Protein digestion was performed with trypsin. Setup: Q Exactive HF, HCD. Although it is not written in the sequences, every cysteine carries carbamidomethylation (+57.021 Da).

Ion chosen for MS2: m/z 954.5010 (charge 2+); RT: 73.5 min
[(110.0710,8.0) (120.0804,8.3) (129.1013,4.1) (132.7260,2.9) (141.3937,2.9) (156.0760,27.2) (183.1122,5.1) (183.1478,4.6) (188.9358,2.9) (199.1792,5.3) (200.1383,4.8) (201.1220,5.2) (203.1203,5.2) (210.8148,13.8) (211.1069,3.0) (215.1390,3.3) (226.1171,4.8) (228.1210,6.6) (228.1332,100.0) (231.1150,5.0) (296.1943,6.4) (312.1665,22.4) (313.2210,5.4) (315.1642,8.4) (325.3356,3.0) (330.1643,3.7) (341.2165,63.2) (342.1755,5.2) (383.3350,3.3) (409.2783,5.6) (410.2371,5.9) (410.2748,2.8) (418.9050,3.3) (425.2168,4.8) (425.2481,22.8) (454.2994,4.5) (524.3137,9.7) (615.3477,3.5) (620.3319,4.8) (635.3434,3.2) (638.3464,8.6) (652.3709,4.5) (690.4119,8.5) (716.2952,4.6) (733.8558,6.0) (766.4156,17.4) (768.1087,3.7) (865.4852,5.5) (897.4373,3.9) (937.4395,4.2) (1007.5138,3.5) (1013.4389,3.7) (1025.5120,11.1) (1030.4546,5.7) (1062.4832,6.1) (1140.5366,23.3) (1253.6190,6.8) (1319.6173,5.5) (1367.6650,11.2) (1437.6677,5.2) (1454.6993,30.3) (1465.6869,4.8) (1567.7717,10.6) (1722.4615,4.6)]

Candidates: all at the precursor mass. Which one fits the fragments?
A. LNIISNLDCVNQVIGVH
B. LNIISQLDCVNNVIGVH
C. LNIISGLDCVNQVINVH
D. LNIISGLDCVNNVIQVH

A fits best. Number of matched b and y ions: 16 for A, 10 for B, 7 for C and 7 for D.

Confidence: 0.99
What each peak is:
Imm-H	110.0710
y1	156.0760
IS-H2O internal	183.1122
a2	200.1383
IS internal	201.1220
b2-NH3	211.1069
b2	228.1332
y3	312.1665
a3	313.2210
ISN internal	315.1642
b3	341.2165
VNQ internal	342.1755
y4	425.2481
b4	454.2994
y5	524.3137
y6-NH3	635.3434
b6-NH3	638.3464
y6	652.3709
y7	766.4156
y8	865.4852
y9	1025.5120
y10	1140.5366
y11	1253.6190
y12	1367.6650
y13-NH3	1437.6677
y13	1454.6993
y14	1567.7717